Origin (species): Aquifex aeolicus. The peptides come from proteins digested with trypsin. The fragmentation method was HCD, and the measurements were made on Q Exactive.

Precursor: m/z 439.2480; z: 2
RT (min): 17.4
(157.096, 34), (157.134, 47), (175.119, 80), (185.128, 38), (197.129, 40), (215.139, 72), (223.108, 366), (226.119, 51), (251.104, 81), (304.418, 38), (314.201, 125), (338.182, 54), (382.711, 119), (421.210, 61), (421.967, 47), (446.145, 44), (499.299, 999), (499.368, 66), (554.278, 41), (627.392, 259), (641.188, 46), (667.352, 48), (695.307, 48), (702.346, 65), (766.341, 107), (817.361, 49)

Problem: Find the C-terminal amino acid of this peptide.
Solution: R, arginine.

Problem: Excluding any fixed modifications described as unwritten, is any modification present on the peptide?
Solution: No reportable modification.

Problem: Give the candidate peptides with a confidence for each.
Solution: SYKPQVR [85%]

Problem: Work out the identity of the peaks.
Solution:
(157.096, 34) [?], (157.134, 47) [?], (175.119, 80) [y1], (185.128, 38) [?], (197.129, 40) [?], (215.139, 72) [?], (223.108, 366) [a2], (226.119, 51) [PQ internal], (251.104, 81) [b2], (304.418, 38) [?], (314.201, 125) [y5(2+)], (338.182, 54) [?], (382.711, 119) [?], (421.210, 61) [?], (421.967, 47) [?], (446.145, 44) [?], (499.299, 999) [y4], (499.368, 66) [?], (554.278, 41) [?], (627.392, 259) [y5], (641.188, 46) [?], (667.352, 48) [?], (695.307, 48) [?], (702.346, 65) [?], (766.341, 107) [?], (817.361, 49) [?]

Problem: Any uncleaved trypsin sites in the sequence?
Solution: No site was missed.

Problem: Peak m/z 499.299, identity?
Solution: The signal at m/z 499.299 is annotated y4: the last 4 residues (PQVR), charge 1+.